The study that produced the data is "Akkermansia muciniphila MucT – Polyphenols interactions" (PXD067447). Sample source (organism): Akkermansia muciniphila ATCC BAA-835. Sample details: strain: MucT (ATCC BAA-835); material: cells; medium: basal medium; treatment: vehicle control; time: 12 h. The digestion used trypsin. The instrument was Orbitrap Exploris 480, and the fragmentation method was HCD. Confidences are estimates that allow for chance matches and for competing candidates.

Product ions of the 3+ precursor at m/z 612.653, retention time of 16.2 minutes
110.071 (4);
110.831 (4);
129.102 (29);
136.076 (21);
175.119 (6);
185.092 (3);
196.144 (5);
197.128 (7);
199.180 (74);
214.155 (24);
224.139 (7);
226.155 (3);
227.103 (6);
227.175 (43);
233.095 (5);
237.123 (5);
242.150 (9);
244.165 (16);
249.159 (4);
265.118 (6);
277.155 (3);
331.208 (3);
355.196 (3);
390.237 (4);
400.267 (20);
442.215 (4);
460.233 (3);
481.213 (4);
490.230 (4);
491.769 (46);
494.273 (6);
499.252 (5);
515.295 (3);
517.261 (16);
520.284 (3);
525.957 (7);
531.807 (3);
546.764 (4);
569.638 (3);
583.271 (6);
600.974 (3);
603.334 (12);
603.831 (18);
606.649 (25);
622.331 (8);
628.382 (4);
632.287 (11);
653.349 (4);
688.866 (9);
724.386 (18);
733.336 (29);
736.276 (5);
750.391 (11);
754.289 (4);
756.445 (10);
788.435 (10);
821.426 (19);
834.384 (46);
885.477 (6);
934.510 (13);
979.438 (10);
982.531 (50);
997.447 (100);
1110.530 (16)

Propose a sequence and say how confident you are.
EMKAANEKLAQQYGVR (confidence 99%)

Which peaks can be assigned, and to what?
| m/z | ion |
|---|---|
| 175.119 | y_1 |
| 331.208 | y_3 |
| 494.273 | y_4 |
| 622.331 | y_5 |
| 750.391 | y_6 |
| 821.426 | y_7 |
| 934.510 | y_8 |
| 531.807 | y_9²⁺ |
| 653.349 | y_11²⁺ |
| 688.866 | y_12²⁺ |
| 724.386 | y_13²⁺ |
| 788.435 | y_14²⁺ |
| 525.957 | y_14³⁺ |
| 569.638 | y_15³⁺ |
| 442.215 | b_4-H2O |
| 233.095 | a_2 |
| 606.649 | prec-H2O³⁺ |
| 136.076 | immonium Y |
Likely co-fragmented peptide: ILYTTDGSEPK (2+), giving b_2 227.175, y_2 244.165, b_3 390.237, y_5 517.261, y_6 632.287, y_7 733.336, y_8 834.384, y_9 997.447, y_10 1110.530